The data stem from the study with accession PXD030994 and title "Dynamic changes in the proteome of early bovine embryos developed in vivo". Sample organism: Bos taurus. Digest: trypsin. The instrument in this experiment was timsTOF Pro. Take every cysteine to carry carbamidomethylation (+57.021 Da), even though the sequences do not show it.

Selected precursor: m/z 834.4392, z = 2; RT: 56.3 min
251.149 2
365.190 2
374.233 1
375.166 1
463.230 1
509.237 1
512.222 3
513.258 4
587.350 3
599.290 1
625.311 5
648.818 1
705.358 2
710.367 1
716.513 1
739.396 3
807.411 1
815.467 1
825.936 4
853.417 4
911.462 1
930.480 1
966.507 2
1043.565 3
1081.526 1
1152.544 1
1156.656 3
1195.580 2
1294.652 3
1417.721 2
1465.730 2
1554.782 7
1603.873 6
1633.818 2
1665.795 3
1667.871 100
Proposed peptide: LHNM[Oxidation]IIDLDNVVQK
ID confidence: near certain, 99%
Next best: none
PTMs: oxidation on M4
Chemical formula: C72H122N20O23S
Calculated mass: 1666.8712 Da
Precursor mass error: -4.4 ppm
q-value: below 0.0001
Organism: Bos taurus
Annotation:
251.149,b2
365.190,b3
374.233,y3
375.166,internal NM[Oxidation]I
512.222,b4
587.350,y5
625.311,b5
815.467,y7
825.936,p-17^2
853.417,b7
930.480,y8
966.507,b8
1043.565,y9
1081.526,b9
1156.656,y10
1195.580,b10
1294.652,b11
1417.721,y12
1554.782,y13
1667.871,p